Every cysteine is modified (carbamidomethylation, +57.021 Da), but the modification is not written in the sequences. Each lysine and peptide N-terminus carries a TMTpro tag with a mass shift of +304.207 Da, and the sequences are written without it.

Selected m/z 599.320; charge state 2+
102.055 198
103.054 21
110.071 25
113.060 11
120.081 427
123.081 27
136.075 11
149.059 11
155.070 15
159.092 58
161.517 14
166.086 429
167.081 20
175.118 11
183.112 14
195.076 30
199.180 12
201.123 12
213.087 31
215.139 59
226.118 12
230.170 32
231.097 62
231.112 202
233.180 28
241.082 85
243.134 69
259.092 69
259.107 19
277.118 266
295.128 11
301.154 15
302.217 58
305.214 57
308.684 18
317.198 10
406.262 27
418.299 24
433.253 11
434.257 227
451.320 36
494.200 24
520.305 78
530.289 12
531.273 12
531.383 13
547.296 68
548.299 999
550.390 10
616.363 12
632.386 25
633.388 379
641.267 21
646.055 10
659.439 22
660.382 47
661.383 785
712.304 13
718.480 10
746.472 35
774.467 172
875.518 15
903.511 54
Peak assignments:
y1	166.086
y2	295.128
b1	434.257
b2	548.299
b3	661.383
b4	774.467
b5	903.511
y2-H2O	277.118
b2-H2O	530.289
b2-NH3	531.273
a1	406.262
a2	520.305
a3	633.388
a4	746.472
a5	875.518
LE-CO internal	215.139
EE-CO internal	231.097
EE-H2O internal	241.082
LE internal	243.134
EE internal	259.092
Imm-E	102.055
Imm-F	120.081
whole tag	305.214
Ranking:
* ENILEEF [very high]
Backbone bonds with an ion: 6 of 6; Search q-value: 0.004; Specificity: one end was not made by the enzyme

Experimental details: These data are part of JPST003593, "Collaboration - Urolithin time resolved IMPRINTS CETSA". The sample was obtained from Homo sapiens. Time-resolved IMPRINTS-CETSA was used to profile changes in protein thermal stability and abundance in HEK293 cells treated with urolithin. Cells from three biological replicates treated with DMSO or urolithin for 30 min, 2 h, 6 h and 12 h were heated and multiplexed with TMT16 labels, and each multiplex was fractionated before LC-MS. Recorded for this sample: strain: HEK293; material: cells; fraction: 2. Proteins were subjected to digestion with trypsin. For these measurements the instrument was Q Exactive and fragmentation was done by HCD.